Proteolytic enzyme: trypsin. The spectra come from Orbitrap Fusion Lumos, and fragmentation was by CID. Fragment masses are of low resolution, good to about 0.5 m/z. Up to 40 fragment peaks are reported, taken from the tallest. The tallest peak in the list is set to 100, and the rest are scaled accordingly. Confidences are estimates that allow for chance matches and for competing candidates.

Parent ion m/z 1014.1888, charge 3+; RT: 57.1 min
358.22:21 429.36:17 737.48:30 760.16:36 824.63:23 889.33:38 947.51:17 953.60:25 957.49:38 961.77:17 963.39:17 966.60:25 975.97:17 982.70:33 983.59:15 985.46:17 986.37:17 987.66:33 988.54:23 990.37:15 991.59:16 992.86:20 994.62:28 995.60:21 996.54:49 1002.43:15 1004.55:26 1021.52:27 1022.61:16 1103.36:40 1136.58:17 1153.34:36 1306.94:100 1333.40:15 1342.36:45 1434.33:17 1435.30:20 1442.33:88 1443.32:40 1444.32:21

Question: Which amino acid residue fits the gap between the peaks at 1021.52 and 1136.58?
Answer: It works out to 115.06, which fits aspartate (D) (residue mass 115.03).

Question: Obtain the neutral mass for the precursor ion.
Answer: With 1.00728 as the proton mass, (m/z − 1.00728) × 3 = 3039.545 Da.

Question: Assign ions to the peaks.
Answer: [(737.48, "y4+"), (1021.52, "y7+"), (1136.58, "y8+"), (1306.94, "y18++"), (1342.36, "y19++"), (358.22, "b1+"), (429.36, "b2+"), (760.16, "b9++"), (824.63, "b10++"), (889.33, "b11++"), (1103.36, "b15++"), (1004.55, "y7-NH3+ or a7+"), (1333.40, "b19++ or y19-H2O++"), (1022.61, "y7+ isotope")]

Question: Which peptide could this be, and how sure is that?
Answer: [TMT6plex]-QAPLTYEK[TMT6plex]EEEQDQGVSC[Carbamidomethyl]NK[TMT6plex]
Estimated probability: 99%
Also possible: n/a

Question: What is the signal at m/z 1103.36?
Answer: m/z 1103.36: b15++, the first 15 residues (QAPLTYEKEEEQDQG), charge 2+.

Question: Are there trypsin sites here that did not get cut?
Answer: The missed-cleavage count is 1, with no cut after K8.

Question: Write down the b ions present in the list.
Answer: b1, b2, b9, b10, b11 and b15.